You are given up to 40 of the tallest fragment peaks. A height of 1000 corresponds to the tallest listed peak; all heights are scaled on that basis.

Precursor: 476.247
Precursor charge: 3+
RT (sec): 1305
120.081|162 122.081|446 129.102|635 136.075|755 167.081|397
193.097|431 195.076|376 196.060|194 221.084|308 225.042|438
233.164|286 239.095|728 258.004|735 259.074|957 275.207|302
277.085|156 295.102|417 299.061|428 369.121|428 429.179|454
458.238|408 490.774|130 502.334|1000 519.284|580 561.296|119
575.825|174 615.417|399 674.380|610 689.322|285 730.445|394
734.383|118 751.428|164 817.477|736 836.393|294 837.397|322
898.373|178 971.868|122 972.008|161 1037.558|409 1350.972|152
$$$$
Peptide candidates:
  EM[Oxidation]IGYSDLGGIKK (secure)
Chemical formula: C62H103N15O21S | Calculated monoisotopic mass: 1425.7174 Da | Bonds covered: 8 of 12 | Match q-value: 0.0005 | Order not shown by the fragments: E1-M2, G9-I11
Annotated peaks:
y1-H2O 129.102
Y immonium 136.075
b2-H2O 259.074
y2 275.207
b2 277.085
b4-H2O 429.179
y9²⁺ 490.774
y5 502.334
y10²⁺ 519.284
y11²⁺ 575.825
y6 615.417
y7 730.445
y8 817.477
y10 1037.558

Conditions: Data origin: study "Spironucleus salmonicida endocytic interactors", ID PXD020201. The sample was sourced from Spironucleus salmonicida. Experimental condition: extract: native anti-HA co-immunoprecipitation eluate. Digestion protease: trypsin. The measurements were made on Orbitrap Fusion Lumos.